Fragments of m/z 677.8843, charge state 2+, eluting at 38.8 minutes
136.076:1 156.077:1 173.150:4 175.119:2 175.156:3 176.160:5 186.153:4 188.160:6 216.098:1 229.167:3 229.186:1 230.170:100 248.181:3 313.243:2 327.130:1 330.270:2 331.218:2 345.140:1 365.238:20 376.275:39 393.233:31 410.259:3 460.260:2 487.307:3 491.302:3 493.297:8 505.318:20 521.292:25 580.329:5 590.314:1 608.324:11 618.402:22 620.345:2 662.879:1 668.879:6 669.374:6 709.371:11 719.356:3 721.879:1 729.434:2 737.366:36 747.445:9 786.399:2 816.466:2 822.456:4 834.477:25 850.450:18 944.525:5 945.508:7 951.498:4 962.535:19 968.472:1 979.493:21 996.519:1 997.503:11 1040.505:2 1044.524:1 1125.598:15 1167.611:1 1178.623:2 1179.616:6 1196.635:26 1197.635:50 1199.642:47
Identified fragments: 376.275 is y1 +K(+229.16), 505.318 is y2 +E, 618.402 is y3 +L, 747.445 is y4 +E, 834.477 is y5 +S, 962.535 is y6 +Q, 393.233 is b1 +(+229.16)-Y, 521.292 is b2 +Q, 608.324 is b3 +S, 737.366 is b4 +E, 850.450 is b5 +L, 979.493 is b6 +E, 487.307 is y2-H2O, 729.434 is y4-H2O, 816.466 is y5-H2O, 944.525 is y6-H2O, 945.508 is y6-NH3, 590.314 is b3-H2O, 719.356 is b4-H2O, 365.238 is a1, 493.297 is a2, 580.329 is a3, 709.371 is a4, 822.456 is a5, 951.498 is a6, 668.879 is p-H2O(2+), 669.374 is p-NH3(2+), 216.098 is internal QS, 327.130 is internal QSE-H2O, 345.140 is internal QSE, 136.076 is imm Y, 230.170 is cleaved tag
Likeliest peptide: (+229.16)-YQSELEK(+229.16)
Match confidence: 0.99
Modifications: a TMT 6/10/11-plex tag on the N-terminus and a TMT 6/10/11-plex tag on K7
Formula: C55[13C]8H101N11[15N]2O19
Precursor mass error: -0.4 ppm
Explained intensity: 69%
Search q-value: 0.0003
Protein: 1-phosphatidylinositol 4,5-bisphosphate phosphodiesterase classes I and II (Plc21C, P25455)
Position in protein: 875-881
Observed mass: 1353.754 Da
Residues whose order the peaks leave open: none

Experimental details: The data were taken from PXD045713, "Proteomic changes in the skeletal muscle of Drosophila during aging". The origin of the sample is Drosophila melanogaster. Recorded for this sample: run type: fraction series; strain: w1118; material: thorax (skeletal muscle), male; mixed conditions: age 1 week and 8 weeks; fraction: 10. Enzyme: trypsin. Recorded with HCD fragmentation (instrument: Orbitrap Fusion).